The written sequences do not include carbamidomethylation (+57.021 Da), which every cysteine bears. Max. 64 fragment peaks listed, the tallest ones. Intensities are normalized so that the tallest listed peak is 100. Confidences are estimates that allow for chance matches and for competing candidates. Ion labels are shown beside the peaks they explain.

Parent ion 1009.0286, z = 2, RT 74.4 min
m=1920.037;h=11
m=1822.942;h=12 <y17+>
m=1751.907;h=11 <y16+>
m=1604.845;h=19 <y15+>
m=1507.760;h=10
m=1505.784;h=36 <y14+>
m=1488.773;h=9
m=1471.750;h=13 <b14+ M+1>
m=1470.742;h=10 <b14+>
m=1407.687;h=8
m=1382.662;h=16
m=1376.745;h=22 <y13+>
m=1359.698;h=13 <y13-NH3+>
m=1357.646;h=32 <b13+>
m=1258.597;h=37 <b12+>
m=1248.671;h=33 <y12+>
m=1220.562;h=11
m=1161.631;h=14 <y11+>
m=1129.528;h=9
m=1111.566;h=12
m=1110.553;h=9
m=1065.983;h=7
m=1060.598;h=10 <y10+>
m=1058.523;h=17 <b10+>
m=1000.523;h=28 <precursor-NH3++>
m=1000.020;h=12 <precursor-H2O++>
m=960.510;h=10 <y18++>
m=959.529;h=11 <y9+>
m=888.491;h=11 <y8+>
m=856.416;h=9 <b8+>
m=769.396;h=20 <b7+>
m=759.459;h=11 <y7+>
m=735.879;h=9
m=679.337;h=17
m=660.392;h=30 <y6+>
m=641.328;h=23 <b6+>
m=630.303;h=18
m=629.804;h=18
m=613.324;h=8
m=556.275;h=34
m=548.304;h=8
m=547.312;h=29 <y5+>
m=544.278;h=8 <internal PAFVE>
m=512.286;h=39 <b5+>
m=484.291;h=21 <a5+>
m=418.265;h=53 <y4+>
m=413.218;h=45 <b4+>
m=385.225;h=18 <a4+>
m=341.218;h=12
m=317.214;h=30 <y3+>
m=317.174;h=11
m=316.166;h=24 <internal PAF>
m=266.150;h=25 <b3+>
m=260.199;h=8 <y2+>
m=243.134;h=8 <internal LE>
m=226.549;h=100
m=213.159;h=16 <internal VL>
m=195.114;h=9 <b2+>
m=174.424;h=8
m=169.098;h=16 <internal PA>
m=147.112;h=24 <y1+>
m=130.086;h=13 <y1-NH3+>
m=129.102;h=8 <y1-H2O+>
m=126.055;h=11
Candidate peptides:
1) PPAFVEQSTTAEVLETGIK - secure, 99%
Monoisotopic mass: 2016.0415 Da
Mass error: +0.6 ppm
Bonds covered: 18 of 18
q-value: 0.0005

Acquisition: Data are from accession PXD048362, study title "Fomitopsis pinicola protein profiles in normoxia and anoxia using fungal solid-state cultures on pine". The specimen is from Fomitopsis pinicola. Proteolysis was carried out with trypsin. Acquisition was done on Orbitrap Exploris 480.